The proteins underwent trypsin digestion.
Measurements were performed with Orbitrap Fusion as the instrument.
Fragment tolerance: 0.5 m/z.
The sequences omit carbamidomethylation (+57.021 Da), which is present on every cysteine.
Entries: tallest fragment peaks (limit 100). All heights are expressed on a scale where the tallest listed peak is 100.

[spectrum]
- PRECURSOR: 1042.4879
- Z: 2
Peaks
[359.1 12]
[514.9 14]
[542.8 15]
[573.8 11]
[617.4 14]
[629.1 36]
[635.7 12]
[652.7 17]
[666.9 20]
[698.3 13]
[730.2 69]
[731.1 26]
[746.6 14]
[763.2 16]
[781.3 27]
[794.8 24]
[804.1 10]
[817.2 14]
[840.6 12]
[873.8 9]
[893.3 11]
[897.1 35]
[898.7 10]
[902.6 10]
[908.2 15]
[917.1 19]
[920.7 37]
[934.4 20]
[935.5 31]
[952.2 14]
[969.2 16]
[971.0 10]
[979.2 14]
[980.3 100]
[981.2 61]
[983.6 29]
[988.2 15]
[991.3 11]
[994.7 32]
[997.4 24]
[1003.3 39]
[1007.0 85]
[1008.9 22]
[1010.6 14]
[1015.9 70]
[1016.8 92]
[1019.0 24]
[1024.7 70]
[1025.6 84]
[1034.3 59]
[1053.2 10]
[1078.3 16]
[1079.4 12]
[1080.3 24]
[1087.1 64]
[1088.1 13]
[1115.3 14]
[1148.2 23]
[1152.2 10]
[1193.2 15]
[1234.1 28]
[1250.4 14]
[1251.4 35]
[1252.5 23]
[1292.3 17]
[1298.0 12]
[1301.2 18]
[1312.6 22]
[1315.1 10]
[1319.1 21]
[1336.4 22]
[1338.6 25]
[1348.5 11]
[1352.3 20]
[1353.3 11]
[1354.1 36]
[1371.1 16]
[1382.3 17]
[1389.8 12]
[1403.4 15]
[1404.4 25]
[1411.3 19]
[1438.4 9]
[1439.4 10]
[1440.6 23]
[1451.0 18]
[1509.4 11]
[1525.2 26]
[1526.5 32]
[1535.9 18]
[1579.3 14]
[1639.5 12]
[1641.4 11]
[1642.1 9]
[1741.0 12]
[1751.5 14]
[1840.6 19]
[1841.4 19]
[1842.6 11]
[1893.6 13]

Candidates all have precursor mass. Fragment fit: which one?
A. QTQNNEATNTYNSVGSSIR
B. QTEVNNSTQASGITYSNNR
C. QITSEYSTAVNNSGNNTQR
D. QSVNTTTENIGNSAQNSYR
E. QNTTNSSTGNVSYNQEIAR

Pick E, QNTTNSSTGNVSYNQEIAR. A count of matched b and y ions gives 1 for A, 1 for B, 4 for C, 3 for D and 12 for E.

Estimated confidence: 99%
Peak identities:
359.1	y3
730.2	y6
731.1	y6 M+1
893.3	y7
980.3	y8
981.2	y8 M+1
1741.0	y16